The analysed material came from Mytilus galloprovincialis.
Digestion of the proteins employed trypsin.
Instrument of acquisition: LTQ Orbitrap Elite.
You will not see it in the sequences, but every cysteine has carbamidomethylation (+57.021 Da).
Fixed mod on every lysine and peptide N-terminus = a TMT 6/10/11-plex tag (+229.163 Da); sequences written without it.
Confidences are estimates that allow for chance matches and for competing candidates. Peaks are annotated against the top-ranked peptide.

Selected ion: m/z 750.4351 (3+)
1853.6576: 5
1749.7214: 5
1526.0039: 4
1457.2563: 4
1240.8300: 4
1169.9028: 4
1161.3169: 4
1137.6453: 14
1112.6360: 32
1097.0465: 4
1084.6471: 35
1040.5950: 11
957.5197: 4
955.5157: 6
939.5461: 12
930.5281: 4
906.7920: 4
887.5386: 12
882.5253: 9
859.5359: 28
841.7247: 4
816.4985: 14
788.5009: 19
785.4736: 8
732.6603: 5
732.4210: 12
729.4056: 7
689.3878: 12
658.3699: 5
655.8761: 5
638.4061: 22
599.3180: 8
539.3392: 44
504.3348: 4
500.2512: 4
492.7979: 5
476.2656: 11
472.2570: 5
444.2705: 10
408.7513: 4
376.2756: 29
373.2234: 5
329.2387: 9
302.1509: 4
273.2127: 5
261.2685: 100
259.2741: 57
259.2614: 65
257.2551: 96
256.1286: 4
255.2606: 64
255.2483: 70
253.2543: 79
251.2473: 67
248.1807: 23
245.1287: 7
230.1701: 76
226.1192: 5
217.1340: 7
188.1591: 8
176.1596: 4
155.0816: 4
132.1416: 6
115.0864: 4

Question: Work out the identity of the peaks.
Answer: y1 +K (376.2756); y2 +Y (539.3392); y3 +V (638.4061); y4 +F (785.4736); y5 +P (882.5253); y6 +G (939.5461); y7 +T (1040.5950); y8 +P (1137.6453); b3 +DNK (816.4985); b3++ (408.7513); b4 +A (887.5386); b4++ (444.2705); b5++ +P (492.7979); b6 +Q (1112.6360); b8++ +PT (655.8761); a3 (788.5009); a4 (859.5359); a6 (1084.6471); int(PTG) (256.1286); int(GPF) (302.1509); int(PTGPF) (500.2512); int(PTGPFV) (599.3180); tag ion (230.1701)

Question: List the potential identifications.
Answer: DNKAPQPTGPFVYK, probability 99%

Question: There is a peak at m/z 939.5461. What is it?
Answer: m/z 939.5461 = y6; the last 6 residues (GPFVYK), charge 1+.